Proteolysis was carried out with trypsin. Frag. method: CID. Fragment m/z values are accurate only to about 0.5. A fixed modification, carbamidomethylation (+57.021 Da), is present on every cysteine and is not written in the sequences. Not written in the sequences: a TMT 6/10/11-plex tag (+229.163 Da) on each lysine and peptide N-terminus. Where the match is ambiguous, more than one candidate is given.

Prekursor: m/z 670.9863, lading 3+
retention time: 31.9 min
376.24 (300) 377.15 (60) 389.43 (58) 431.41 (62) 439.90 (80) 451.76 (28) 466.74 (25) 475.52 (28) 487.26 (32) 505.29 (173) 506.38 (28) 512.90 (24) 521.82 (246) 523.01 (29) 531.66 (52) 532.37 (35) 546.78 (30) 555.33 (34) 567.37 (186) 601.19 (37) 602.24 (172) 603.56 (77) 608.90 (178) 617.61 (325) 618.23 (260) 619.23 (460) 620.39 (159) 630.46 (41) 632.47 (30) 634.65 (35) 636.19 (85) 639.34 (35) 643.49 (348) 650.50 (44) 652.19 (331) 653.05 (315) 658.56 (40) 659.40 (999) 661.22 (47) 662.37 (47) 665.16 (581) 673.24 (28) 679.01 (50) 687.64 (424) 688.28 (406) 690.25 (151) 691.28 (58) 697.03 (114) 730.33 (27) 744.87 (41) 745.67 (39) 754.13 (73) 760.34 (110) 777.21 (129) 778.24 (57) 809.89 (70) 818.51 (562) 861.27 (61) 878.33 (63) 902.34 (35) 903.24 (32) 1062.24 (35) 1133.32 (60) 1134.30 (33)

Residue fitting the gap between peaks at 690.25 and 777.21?
The gap equals 86.96 and corresponds to serine (S), which has a residue mass of 87.03.

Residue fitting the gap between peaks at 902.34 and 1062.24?
Subtraction gives 159.90, which matches the residue mass of cysteine (C) with carbamidomethylation (160.03).

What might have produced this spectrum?
  EQNEGDCATSANEK 99%

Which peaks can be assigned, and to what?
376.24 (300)[y1] 377.15 (60)[y1 13C] 389.43 (58)[n/a] 431.41 (62)[n/a] 439.90 (80)[n/a] 451.76 (28)[n/a] 466.74 (25)[n/a] 475.52 (28)[n/a] 487.26 (32)[n/a] 505.29 (173)[y2] 506.38 (28)[y2 13C] 512.90 (24)[n/a] 521.82 (246)[n/a] 523.01 (29)[n/a] 531.66 (52)[b7++] 532.37 (35)[n/a] 546.78 (30)[n/a] 555.33 (34)[y8++] 567.37 (186)[b8++] 601.19 (37)[n/a] 602.24 (172)[y3-NH3] 603.56 (77)[n/a] 608.90 (178)[b9-H2O++] 617.61 (325)[b9++] 618.23 (260)[n/a] 619.23 (460)[y3] 620.39 (159)[y3 13C] 630.46 (41)[n/a] 632.47 (30)[n/a] 634.65 (35)[n/a] 636.19 (85)[n/a] 639.34 (35)[n/a] 643.49 (348)[n/a] 650.50 (44)[n/a] 652.19 (331)[b10-H2O++] 653.05 (315)[n/a] 658.56 (40)[n/a] 659.40 (999)[n/a] 661.22 (47)[b10++] 662.37 (47)[n/a] 665.16 (581)[p-H2O+++] 673.24 (28)[n/a] 679.01 (50)[n/a] 687.64 (424)[b11-H2O++] 688.28 (406)[n/a] 690.25 (151)[y4] 691.28 (58)[y4 13C] 697.03 (114)[b11++ or y11-H2O++] 730.33 (27)[b4] 744.87 (41)[n/a] 745.67 (39)[n/a] 754.13 (73)[n/a] 760.34 (110)[y5-NH3] 777.21 (129)[y5] 778.24 (57)[y5 13C] 809.89 (70)[n/a] 818.51 (562)[b13++] 861.27 (61)[n/a] 878.33 (63)[y6] 902.34 (35)[b6] 903.24 (32)[n/a] 1062.24 (35)[b7] 1133.32 (60)[b8] 1134.30 (33)[b8 13C]

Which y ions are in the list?
y1, y2, y3, y4, y5, y6 and y8.

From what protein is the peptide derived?
Large ribosomal subunit protein uL10m (Mrpl10, Q3TBW2), residues 239 to 252.

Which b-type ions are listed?
b4, b6, b7, b8, b9, b10 and b13.